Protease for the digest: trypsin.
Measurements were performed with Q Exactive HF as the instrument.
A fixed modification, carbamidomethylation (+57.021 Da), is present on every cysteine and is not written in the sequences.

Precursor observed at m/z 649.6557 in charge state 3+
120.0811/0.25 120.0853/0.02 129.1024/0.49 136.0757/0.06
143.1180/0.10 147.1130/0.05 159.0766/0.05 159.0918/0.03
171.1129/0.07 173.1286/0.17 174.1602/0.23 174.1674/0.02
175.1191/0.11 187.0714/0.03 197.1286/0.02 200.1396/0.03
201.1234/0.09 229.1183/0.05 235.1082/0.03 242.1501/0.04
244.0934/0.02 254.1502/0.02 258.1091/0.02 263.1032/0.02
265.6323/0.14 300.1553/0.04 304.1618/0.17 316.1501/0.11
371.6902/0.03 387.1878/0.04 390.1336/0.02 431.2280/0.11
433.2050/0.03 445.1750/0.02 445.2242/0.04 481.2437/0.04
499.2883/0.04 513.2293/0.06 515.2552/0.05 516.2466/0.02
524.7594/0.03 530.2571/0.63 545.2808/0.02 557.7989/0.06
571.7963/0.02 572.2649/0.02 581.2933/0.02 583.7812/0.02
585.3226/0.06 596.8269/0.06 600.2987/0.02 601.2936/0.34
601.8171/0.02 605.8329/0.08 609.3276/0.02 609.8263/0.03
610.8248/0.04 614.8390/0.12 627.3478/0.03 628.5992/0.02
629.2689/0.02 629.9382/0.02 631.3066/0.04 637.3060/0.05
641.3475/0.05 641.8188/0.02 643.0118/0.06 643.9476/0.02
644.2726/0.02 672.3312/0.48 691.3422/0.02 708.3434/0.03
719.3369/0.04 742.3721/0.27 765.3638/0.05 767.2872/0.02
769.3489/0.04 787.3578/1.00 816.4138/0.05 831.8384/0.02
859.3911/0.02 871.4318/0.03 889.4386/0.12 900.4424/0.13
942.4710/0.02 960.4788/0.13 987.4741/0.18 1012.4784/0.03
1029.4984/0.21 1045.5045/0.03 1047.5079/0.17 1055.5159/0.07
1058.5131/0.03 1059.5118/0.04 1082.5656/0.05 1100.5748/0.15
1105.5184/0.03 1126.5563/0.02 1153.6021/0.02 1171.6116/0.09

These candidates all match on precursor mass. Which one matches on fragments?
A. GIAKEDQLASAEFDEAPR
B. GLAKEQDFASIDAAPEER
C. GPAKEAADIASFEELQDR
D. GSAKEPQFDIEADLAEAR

Chosen: B (GLAKEQDFASIDAAPEER). b and y ion matches: 6 for A, 21 for B, 2 for C and 2 for D.

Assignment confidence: high, 99%
Peaks accounted for: 120.0811 [F immonium], 143.1180 [a2], 159.0766 [internal-AS], 171.1129 [b2], 173.1286 [internal-SI-CO], 175.1191 [y1], 187.0714 [internal-DA], 200.1396 [internal-AK], 201.1234 [internal-SI], 229.1183 [internal-ID], 235.1082 [internal-DF-CO], 242.1501 [b3], 244.0934 [internal-QD], 258.1091 [internal-EQ], 263.1032 [internal-DF], 265.6323 [y4(2+)], 300.1553 [internal-IDA], 304.1618 [y2], 316.1501 [internal-SID], 371.6902 [b7(2+)], 387.1878 [internal-ASID], 433.2050 [y3], 445.2242 [b8(2+)], 499.2883 [b5], 513.2293 [y4-NH3], 515.2552 [b10-H2O(2+)], 530.2571 [y4], 571.7963 [b11-H2O(2+)], 601.2936 [y5], 627.3478 [b6], 672.3312 [y6], 742.3721 [b7], 769.3489 [y7-H2O], 787.3578 [y7], 871.4318 [b8-H2O], 889.4386 [b8], 900.4424 [y8], 942.4710 [b9-H2O], 960.4788 [b9], 987.4741 [y9], 1029.4984 [b10-H2O], 1047.5079 [b10], 1058.5131 [y10]